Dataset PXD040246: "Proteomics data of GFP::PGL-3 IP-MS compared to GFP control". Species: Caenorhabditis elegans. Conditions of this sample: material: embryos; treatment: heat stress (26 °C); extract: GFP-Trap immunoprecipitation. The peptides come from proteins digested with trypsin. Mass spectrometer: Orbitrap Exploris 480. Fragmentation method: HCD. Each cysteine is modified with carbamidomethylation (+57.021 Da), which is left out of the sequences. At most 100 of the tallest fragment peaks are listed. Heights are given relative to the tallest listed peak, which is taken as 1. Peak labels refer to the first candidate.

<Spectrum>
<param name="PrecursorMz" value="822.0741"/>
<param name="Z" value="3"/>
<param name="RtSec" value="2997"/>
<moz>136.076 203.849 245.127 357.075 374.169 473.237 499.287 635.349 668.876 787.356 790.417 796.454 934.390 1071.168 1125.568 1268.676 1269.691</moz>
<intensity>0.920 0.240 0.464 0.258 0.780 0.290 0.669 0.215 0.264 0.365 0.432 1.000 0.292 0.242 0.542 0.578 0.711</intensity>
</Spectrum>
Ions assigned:
499.287: y(5)
796.454: y(8)
1268.676: y(12)
787.356: b(7)
934.390: b(8)
245.127: int. PF
374.169: int. PFE
473.237: int. VPFE
136.076: Y immonium
Plausible peptides:
1. VTQQTNDM[+15.9949]YVPFEVPTVPAPSK (60%)
2. something unlisted (40%)
Measured neutral mass: 2463.200 Da